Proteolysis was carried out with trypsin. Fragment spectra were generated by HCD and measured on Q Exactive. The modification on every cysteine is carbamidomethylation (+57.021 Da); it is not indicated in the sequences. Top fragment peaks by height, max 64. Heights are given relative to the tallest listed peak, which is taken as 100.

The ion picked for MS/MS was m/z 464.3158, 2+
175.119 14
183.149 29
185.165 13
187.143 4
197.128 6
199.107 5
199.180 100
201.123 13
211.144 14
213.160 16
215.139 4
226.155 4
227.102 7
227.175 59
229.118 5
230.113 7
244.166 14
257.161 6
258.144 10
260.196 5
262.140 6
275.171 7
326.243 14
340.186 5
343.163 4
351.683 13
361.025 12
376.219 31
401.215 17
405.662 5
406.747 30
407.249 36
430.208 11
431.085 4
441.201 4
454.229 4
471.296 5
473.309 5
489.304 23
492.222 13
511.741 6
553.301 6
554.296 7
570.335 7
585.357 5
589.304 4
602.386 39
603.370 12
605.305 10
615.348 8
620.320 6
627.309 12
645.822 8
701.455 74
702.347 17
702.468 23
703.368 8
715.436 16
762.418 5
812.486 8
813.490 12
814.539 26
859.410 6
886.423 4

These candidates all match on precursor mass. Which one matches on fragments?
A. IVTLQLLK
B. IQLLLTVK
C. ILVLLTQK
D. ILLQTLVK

Select C (ILVLLTQK).

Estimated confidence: 0.99
Annotated peaks: a2+ (199.18) | y6+ (701.46) | b2+ (227.18) | y5+ (602.39) | y3+ (376.22) | y7+ (814.54) | y4+ (489.30) | int LV (213.16) | b3+ (326.24) | int LV-CO (185.17) | y2-NH3+ (258.14) | int TQ (230.11) | y2+ (275.17) | y2-H2O+ (257.16) | int LT-H2O (197.13) | y5-NH3+ (585.36) | y4-H2O+ (471.30) | int LT-CO (187.14) | int LT (215.14)